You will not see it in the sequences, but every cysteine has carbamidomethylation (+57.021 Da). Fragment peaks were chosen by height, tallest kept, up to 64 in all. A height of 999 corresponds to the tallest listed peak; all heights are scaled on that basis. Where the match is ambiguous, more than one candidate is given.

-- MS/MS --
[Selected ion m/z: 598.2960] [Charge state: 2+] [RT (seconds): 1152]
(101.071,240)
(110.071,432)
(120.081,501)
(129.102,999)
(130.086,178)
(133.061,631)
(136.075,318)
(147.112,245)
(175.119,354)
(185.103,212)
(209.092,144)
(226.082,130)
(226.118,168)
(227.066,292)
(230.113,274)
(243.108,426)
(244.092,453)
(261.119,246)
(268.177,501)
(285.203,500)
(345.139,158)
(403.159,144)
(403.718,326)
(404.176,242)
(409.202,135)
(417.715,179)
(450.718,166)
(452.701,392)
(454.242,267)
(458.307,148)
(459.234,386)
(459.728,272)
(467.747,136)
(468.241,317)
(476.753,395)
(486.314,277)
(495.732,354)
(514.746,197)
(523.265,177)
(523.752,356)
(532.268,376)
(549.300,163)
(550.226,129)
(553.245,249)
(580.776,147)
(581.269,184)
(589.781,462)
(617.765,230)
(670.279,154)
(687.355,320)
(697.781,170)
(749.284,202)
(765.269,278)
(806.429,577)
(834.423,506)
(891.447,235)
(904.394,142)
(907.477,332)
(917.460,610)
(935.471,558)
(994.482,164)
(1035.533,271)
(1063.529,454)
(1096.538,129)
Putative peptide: KRPSW[+31.9898]FTQN, probability 85%
Formula: C53H78N16O16
Mass error: -0.6 ppm
Bond coverage: 5 of 8
Species: Homo sapiens
Observed mass: 1194.577 Da
Residues whose order the peaks leave open: K1-R2, P3-W5
Labelled peaks: {"imm Q": 101.071, "imm F": 120.081, "y(1)+": 133.061, "internal TQ": 230.113, "y(2)-H2O+": 243.108, "y(2)-NH3+": 244.092, "y(2)+": 261.119, "b(2)-NH3+": 268.177, "b(2)+": 285.203, "y(3)-NH3+": 345.139, "internal PSW[+31.9898]": 403.159, "b(6)-NH3++": 409.202, "b(6)++": 417.715, "b(7)-H2O++": 459.234, "b(7)-NH3++": 459.728, "b(7)++": 468.241, "b(8)-H2O++": 523.265, "b(8)-NH3++": 523.752, "b(8)++": 532.268, "internal PSW[+31.9898]F": 550.226, "precursor-NH3++": 589.781, "b(5)+": 687.355, "a(6)+": 806.429, "b(6)+": 834.423, "a(7)+": 907.477, "b(7)-H2O+": 917.460, "b(7)+": 935.471, "a(8)+": 1035.533, "b(8)+": 1063.529}

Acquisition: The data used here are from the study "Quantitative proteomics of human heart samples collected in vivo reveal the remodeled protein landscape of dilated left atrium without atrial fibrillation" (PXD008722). The sample analysed here came from Homo sapiens. Sample details: material: right atrium biopsy; clinical group: mitral valve regurgitation; fraction: 3. Digestion was done with trypsin. Instrument: Q Exactive; fragmentation: HCD.